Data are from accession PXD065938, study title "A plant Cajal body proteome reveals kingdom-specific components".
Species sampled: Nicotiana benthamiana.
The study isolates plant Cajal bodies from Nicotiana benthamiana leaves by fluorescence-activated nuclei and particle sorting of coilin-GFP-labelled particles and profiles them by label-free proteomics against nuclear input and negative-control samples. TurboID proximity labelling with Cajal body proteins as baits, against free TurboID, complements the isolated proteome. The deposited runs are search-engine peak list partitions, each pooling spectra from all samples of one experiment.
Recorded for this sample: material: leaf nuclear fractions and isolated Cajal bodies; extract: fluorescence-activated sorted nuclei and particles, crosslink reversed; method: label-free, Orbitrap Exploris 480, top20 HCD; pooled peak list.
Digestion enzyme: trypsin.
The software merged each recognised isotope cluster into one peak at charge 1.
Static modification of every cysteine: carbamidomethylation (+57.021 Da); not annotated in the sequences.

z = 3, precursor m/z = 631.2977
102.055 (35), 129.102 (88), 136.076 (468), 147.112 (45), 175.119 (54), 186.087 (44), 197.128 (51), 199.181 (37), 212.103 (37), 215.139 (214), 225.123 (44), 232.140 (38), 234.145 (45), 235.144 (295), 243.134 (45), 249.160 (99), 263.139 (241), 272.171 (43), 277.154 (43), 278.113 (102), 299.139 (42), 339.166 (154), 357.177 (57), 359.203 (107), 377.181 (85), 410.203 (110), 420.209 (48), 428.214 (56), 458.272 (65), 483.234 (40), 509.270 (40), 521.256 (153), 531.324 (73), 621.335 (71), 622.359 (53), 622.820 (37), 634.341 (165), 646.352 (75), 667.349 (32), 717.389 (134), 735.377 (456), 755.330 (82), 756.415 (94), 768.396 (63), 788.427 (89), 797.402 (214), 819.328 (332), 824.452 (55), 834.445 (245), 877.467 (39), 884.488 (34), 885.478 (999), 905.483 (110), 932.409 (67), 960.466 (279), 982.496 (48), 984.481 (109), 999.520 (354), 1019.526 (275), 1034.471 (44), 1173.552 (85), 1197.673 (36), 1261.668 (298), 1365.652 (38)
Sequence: M[Oxidation]KEGQNDIYYITGESK
Probability: 99%
Chemical formula: C81H126N20O30S | Calculated monoisotopic mass: 1890.8669 Da | Bonds covered: 8 of 15
Annotated peaks: 102.055 immonium E | 129.102 y1-H2O | 136.076 immonium Y | 147.112 y1 | 234.145 y2 | 377.181 a3 | 420.209 y4 | 521.256 y5 | 634.341 y6 | 755.330 b7-CH4SO | 797.402 y7 | 819.328 b7 | 932.409 b8 | 960.466 y8